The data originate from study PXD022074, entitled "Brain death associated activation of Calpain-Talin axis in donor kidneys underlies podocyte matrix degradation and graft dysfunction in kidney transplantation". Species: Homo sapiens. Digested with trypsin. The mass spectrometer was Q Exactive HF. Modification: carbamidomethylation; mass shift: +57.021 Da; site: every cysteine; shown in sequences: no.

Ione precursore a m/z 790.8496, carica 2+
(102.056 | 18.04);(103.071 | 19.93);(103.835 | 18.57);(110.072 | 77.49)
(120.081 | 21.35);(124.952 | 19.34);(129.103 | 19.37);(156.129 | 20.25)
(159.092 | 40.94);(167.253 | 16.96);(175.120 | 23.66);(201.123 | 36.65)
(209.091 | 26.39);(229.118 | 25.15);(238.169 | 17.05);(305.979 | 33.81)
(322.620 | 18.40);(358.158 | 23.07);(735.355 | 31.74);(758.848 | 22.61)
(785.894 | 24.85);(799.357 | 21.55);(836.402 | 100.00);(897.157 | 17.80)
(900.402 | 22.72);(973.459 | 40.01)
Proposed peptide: DLEWHTWGM(+15.99)FSR
Posterior probability: 0.90
Chemical formula: C72H97N19O20S
Monoisotopic mass: 1579.6878 Da
Mass error: -2.0 ppm
Share of listed intensity explained: 67%
Protein's organism: Homo sapiens
Neutral mass: 1579.685 Da
Fragment ions: 836.402: y7-CH4SO, 110.072: imm. H, 159.092: imm. W, 973.459: y8-CH4SO, 201.123: a2, 735.355: y6-CH4SO, 229.118: b2, 175.120: y1, 358.158: b3, 900.402: y7, 758.848: prec-CH4SO^2+, 799.357: y6, 120.081: imm. F, 102.056: imm. E